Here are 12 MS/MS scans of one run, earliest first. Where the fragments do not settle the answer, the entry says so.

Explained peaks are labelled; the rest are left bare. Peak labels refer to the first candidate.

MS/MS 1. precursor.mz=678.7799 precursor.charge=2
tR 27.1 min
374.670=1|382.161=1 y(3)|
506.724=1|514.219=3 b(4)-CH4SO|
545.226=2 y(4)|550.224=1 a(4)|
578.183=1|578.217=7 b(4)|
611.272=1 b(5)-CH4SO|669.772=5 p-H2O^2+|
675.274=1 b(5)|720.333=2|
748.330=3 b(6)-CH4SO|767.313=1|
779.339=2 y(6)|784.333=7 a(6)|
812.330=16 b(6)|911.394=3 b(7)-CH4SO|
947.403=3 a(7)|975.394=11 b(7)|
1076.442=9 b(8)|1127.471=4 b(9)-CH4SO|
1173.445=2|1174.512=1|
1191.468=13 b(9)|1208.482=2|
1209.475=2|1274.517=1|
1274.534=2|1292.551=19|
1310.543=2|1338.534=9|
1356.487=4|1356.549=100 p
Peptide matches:
1. RC[Carbamidomethyl]M[Oxidation]NPHYTDF [99%]
Theoretical neutral mass: 1355.5387 Da; Mass error: +4.8 ppm

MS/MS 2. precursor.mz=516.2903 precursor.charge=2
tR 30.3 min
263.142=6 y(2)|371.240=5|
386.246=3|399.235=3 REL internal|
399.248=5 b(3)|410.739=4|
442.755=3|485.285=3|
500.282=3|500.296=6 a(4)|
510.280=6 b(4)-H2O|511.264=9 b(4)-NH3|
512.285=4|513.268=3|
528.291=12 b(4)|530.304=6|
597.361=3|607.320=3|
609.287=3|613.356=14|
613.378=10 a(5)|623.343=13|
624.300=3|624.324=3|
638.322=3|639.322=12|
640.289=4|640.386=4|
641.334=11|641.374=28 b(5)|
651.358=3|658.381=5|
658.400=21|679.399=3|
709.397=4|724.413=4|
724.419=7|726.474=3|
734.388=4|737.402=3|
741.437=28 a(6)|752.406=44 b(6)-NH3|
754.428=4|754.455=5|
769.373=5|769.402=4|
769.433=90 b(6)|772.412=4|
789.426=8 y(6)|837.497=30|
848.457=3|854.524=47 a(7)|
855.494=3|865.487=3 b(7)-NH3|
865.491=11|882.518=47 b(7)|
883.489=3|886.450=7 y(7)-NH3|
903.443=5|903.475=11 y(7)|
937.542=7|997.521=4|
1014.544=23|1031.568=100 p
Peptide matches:
1. KNRELQLM [50%]
2. KNRELQIM [50%]

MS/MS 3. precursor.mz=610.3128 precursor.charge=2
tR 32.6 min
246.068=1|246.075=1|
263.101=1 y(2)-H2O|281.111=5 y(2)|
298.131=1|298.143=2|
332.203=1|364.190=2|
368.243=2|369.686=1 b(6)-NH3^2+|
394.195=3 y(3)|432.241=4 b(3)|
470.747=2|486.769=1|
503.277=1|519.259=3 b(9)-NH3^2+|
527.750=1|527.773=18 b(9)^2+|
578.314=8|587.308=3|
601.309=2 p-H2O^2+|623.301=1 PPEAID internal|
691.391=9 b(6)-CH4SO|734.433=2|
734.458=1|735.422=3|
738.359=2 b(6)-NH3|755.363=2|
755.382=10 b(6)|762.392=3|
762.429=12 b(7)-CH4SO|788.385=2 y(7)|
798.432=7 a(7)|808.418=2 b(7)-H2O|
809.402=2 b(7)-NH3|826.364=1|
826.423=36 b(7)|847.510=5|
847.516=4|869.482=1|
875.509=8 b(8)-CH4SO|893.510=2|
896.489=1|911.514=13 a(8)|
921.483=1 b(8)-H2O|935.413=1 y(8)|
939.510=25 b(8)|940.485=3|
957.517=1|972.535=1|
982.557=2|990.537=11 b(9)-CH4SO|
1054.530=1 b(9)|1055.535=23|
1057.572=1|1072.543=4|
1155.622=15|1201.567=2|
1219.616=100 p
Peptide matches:
1. KRM[Oxidation]PPEAIDF [99%]
Theoretical neutral mass: 1218.6067 Da; Mass error: +3.6 ppm

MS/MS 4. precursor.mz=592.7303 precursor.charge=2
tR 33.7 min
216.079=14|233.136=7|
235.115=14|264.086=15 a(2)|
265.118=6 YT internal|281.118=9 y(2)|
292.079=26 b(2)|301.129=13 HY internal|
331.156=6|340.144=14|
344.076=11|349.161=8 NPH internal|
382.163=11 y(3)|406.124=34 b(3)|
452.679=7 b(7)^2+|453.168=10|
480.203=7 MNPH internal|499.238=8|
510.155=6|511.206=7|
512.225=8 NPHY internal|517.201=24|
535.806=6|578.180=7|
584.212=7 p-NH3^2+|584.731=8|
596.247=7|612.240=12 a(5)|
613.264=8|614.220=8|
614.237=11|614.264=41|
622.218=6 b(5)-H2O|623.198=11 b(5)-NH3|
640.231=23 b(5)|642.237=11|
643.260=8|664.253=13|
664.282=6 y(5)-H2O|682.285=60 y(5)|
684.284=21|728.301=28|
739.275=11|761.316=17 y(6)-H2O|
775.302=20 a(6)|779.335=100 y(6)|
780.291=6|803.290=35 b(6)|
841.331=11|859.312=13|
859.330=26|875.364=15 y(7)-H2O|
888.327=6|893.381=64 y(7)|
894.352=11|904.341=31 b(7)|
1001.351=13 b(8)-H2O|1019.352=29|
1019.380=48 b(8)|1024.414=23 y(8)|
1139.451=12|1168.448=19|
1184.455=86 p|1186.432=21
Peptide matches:
1. C[Carbamidomethyl]MNPHYTDF [99%]
Theoretical neutral mass: 1183.4427 Da; Mass error: +2.9 ppm

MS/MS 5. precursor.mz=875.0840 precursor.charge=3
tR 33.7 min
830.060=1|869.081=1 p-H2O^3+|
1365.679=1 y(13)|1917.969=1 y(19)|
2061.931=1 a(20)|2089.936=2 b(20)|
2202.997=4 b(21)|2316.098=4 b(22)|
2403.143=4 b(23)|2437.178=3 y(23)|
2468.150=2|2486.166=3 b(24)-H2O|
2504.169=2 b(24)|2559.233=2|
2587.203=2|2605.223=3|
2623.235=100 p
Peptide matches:
1. ADDKEM[Oxidation]PAAVVDGHDQVTGHIISTT [90%]
Theoretical neutral mass: 2622.2232 Da; Mass error: +2.7 ppm; Organism: Arabidopsis thaliana

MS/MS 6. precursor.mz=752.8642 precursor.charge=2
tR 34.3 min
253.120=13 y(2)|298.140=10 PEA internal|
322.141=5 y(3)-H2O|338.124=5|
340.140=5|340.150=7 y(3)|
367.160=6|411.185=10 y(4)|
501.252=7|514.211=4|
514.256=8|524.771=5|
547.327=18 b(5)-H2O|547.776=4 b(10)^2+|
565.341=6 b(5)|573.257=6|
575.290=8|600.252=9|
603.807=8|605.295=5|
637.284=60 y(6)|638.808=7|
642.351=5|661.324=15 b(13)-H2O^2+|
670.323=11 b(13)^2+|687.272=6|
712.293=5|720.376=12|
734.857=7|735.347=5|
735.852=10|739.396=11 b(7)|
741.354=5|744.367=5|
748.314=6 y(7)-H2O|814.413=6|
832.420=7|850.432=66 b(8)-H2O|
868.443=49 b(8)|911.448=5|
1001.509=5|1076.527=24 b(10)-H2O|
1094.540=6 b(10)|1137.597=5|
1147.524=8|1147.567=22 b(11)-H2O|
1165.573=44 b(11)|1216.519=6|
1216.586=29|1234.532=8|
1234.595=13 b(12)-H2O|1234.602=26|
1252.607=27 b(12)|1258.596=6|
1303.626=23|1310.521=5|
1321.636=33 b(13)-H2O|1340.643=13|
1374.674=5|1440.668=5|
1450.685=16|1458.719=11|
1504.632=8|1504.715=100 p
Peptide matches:
1. EPKPLSSEPEASSF [99%]
Theoretical neutral mass: 1503.7093 Da; Mass error: +3.0 ppm

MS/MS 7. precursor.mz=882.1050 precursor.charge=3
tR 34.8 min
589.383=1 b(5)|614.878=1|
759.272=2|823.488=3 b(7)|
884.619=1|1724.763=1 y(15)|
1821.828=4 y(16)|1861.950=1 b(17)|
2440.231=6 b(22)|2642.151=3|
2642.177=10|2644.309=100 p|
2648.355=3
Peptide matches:
1. PKLIHPHPPPISSSEEDYTDKAW [60%]

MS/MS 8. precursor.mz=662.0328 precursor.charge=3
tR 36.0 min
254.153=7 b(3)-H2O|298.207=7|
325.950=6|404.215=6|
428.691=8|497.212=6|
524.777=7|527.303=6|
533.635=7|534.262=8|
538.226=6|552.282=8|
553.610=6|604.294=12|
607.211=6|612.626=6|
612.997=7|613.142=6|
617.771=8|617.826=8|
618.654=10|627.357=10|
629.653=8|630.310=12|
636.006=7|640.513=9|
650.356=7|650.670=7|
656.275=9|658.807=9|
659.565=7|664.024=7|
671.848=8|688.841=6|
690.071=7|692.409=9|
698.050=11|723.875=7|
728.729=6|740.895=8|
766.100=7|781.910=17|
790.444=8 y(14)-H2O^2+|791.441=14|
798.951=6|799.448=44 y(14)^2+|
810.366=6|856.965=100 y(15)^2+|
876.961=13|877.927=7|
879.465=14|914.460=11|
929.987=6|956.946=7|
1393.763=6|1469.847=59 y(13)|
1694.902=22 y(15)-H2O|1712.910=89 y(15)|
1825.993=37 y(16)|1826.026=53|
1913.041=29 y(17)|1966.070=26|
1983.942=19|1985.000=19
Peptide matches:
1. ASLDQSTQDLHKKVISTL [75%]

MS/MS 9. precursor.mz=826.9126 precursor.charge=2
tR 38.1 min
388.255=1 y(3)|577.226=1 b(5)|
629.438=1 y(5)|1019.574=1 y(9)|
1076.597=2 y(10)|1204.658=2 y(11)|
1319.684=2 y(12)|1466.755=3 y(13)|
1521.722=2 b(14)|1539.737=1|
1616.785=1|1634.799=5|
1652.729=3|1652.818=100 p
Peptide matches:
1. GEFDQGSSSEKIQKL [90%]
Theoretical neutral mass: 1651.8053 Da; Mass error: +3.2 ppm; Organism: Bos taurus

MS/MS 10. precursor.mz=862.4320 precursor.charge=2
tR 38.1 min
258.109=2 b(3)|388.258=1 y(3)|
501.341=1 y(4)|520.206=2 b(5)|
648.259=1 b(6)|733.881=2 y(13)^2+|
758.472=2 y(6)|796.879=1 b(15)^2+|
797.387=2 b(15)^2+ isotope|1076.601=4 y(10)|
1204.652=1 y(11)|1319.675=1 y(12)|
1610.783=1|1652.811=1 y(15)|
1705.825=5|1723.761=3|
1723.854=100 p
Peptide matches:
1. AGEFDQGSSSEKIQKL [90%]
Theoretical neutral mass: 1722.8424 Da; Mass error: +4.1 ppm; Organism: Bos taurus

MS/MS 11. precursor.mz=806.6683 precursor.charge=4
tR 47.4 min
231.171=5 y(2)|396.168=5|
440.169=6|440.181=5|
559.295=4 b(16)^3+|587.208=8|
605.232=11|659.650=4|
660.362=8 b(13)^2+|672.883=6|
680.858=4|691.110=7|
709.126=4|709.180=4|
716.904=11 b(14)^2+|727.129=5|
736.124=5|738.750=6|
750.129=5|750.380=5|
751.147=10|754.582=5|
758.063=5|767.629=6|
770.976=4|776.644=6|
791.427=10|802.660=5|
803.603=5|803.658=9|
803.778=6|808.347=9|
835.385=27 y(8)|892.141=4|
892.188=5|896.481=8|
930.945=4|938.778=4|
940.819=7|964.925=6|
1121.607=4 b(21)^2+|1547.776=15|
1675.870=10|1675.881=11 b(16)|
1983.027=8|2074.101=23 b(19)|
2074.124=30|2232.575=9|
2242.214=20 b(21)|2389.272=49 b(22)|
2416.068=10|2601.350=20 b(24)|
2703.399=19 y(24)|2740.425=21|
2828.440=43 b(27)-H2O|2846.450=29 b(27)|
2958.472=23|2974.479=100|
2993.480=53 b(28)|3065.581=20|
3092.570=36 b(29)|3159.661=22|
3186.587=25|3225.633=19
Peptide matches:
1. VHGGIGRAVTIEEIENIERPAFPDTGSM[Oxidation]VL [90%]
Theoretical neutral mass: 3222.6343 Da; Mass error: +3.0 ppm

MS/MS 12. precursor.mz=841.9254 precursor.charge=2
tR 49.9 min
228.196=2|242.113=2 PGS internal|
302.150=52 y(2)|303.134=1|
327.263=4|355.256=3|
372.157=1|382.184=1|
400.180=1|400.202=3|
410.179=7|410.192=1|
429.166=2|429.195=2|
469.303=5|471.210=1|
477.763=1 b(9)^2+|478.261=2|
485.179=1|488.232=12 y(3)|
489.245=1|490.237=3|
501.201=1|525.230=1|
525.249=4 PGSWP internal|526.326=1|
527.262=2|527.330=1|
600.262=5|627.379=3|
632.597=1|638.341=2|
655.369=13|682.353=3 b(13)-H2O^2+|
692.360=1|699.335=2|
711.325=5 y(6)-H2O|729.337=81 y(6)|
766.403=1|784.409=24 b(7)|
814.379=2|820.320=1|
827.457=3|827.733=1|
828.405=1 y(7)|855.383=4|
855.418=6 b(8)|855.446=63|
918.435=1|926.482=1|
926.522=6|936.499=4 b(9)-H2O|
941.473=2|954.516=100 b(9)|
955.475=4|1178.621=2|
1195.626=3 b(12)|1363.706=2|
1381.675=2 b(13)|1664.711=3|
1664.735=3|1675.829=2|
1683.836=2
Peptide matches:
1. RIVNGEDAVPGSWPW [90%]
Theoretical neutral mass: 1681.8213 Da; Mass error: +8.9 ppm; Organism: Bos taurus

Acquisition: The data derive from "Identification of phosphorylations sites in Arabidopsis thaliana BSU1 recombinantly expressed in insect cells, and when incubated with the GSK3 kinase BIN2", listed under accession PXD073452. The sample was prepared from Arabidopsis thaliana. The study maps in vitro phosphorylation sites of the Arabidopsis phosphatase BSU1 (Kelch domain, phosphatase domain and full-length protein) expressed in baculovirus-infected insect cells. The proteins were analysed alone (control) or after incubation with the GSK3 kinase BIN2 expressed in E. coli, with ATP and MgCl2. Digestion enzyme: chymotrypsin.